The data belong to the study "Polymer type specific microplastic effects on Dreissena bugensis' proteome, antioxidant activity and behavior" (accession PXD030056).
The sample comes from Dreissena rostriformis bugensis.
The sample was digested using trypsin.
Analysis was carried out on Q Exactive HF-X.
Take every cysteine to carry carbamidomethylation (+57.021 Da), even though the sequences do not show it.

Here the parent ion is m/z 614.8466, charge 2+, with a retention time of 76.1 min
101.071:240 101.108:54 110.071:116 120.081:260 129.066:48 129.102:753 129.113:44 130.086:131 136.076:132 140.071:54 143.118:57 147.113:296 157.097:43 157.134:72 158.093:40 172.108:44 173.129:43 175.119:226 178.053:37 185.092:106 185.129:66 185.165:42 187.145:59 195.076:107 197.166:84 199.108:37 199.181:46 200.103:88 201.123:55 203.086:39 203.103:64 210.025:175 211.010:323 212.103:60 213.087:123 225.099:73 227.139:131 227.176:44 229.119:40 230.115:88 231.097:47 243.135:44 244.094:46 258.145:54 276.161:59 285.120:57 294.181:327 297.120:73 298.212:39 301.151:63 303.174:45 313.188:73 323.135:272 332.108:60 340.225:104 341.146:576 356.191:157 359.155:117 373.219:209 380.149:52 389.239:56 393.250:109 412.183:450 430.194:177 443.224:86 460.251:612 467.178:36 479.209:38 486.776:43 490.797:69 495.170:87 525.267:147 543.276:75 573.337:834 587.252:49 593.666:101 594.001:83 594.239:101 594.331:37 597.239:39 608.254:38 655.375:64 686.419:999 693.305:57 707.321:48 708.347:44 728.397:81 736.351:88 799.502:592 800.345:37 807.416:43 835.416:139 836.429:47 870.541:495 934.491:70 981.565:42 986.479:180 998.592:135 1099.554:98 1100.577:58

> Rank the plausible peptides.
- ETQALILSPTR (confident, 99%)

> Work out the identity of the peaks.
imm(Q) 101.071, imm(R) 129.113, int SP-CO 157.097, int AL-CO 157.134, y1-NH3 158.093, int QA-CO 172.108, int LS-CO 173.129, y1 175.119, int SP 185.092, int AL 185.129, int PT 199.108, int LI-CO 199.181, int QA 200.103, int LS 201.123, a2 203.103, int TQ-H2O 212.103, b2-H2O 213.087, int LI 227.176, int TQ 230.115, b2 231.097, int ALI 298.212, int TQA 301.151, int QAL 313.188, b3-H2O 341.146, y3-NH3 356.191, b3 359.155, y3 373.219, b4-H2O 412.183, b4 430.194, y4-NH3 443.224, y4 460.251, y9-H2O++ 490.797, b5-H2O 525.267, b5 543.276, y5 573.337, y6 686.419, y7 799.502, y8 870.541, y9-NH3 981.565, y9 998.592